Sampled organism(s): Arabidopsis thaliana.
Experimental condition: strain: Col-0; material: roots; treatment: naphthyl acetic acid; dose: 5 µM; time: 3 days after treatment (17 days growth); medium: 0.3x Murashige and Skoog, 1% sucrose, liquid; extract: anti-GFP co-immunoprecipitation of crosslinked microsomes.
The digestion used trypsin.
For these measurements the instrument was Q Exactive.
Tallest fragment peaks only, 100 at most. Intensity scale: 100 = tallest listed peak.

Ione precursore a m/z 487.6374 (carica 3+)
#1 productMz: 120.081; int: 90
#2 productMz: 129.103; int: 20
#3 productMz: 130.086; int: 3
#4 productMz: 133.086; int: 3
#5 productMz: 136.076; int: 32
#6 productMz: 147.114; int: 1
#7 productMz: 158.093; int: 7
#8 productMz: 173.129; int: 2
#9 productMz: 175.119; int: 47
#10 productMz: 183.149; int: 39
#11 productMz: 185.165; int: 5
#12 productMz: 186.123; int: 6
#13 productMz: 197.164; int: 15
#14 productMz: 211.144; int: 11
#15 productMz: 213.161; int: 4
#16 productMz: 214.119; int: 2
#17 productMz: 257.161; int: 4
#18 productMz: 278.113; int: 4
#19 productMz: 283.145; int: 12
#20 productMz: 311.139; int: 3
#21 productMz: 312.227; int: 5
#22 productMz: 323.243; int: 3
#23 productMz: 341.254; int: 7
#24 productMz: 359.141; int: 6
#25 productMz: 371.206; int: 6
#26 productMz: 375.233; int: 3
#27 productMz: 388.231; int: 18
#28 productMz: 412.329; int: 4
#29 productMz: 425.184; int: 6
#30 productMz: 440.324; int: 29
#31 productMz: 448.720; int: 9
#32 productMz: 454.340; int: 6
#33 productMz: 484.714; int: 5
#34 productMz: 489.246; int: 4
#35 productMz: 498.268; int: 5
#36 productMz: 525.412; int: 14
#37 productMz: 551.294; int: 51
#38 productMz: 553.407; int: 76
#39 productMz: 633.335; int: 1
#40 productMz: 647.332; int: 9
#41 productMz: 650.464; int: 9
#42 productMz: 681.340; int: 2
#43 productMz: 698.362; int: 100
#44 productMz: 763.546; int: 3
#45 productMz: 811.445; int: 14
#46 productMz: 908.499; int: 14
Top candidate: KLVVIPIFYNVR (99%)
Formula: C72H117N17O15 | Precursor mass error: -0.8 ppm | Backbone bonds with an ion: 8 of 11 | Measured neutral mass: 1459.890 Da | Residues the ladder does not order: K1-V3, N10-V11
Peak labels:
120.081 → imm(F)
136.076 → imm(Y)
158.093 → y1-NH3
175.119 → y1
183.149 → int(IP-CO)
185.165 → int(LV-CO)
186.123 → int(NV-CO)
211.144 → int(IP)
213.161 → int(LV)
214.119 → int(NV)
257.161 → y2-NH3
278.113 → int(YN)
283.145 → int(FY-CO)
311.139 → int(FY)
312.227 → int(LVV)
323.243 → b3-H2O
341.254 → b3
371.206 → y3-NH3
388.231 → y3
412.329 → a4
425.184 → int(FYN)
440.324 → b4
525.412 → a5
551.294 → y4
553.407 → b5
650.464 → b6
681.340 → y5-NH3
698.362 → y5
763.546 → b7
811.445 → y6
908.499 → y7